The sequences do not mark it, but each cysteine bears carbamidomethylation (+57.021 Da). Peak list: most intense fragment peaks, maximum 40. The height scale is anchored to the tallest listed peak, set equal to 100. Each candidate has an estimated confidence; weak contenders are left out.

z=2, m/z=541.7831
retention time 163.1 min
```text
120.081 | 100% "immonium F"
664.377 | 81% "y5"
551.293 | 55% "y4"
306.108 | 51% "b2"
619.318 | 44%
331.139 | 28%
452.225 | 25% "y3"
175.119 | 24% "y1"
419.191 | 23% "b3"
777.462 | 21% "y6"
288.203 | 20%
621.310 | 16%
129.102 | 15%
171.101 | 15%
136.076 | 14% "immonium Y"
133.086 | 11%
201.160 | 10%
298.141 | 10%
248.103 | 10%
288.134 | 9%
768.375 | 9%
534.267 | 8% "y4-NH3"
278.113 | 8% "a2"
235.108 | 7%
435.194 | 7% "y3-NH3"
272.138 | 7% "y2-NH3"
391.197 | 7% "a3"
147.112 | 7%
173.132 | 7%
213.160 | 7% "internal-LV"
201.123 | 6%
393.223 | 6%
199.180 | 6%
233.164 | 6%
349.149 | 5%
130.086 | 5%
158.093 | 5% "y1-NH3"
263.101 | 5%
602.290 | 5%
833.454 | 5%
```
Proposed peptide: (carb)-DFLLVYNR (confidence 0.99)
PTMs: carbamylation on the N-terminus
Calculated mass: 1081.5556 Da
Precursor error: -3.7 ppm
Observed mass: 1081.552 Da
Residues the ladder does not order: D1-F2, Y6-N7

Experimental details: The analysed material came from Homo sapiens. Conditions of this sample: run type: fraction series; strain: HEK293; material: cells; dose: 250 µg peptide; fraction: 01. Proteins were digested with trypsin. Fragmentation technique: HCD.